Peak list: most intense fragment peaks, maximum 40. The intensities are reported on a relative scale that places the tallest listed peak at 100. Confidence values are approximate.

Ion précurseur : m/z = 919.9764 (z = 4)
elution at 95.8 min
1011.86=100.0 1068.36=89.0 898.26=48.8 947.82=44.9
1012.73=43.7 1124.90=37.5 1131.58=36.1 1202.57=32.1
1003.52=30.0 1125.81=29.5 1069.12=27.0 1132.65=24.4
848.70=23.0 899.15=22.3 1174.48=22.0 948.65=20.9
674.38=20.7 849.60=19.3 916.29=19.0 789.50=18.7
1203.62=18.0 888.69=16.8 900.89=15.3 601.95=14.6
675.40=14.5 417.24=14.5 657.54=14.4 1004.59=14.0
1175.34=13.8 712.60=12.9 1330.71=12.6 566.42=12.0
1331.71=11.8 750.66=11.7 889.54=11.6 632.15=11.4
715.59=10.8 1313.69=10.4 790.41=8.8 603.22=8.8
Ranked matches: {"KGNTPLWLASNGGHFDVVQLLVQAGADVDAADNRK": "99%"}
PTMs: none; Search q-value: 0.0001; Protein match: Ankyrin repeat and KH domain-containing protein 1 (ANKHD1, Q8IWZ3); Protein's organism: Homo sapiens; Neutral mass: 3675.876 Da; Order taken from the database: K1-D16, G25-A26, D27-V28, A31-D32, N33-K35
Labelled peaks:
417.24 → y3 +NRK
603.22 → y5 +AD
674.38 → y6 +A
789.50 → y7 +D
1003.52 → y9 +DV
1131.58 → y11 +GA
566.42 → y11^2
1202.57 → y12 +A
601.95 → y12^2
1330.71 → y13 +Q
715.59 → y14^2 +V
848.70 → b16^2
898.26 → b17^2 +V
947.82 → b18^2 +V
632.15 → b18^3
1011.86 → b19^2 +Q
1068.36 → b20^2 +L
712.60 → b20^3
1124.90 → b21^2 +L
1174.48 → b22^2 +V
1313.69 → y13-NH3
790.41 → y7+i
1004.59 → y9+i
1132.65 → y11+i
1203.62 → y12+i
1331.71 → y13+i

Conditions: Sample: Homo sapiens. Sample conditions: strain: HEK293T; material: cells; extract: GFP-Trap immunoprecipitate, on-bead tryptic digest. Digestion protease: trypsin. Instrument and fragmentation method: Orbitrap Fusion, HCD. Fragment tolerance: 0.5 m/z.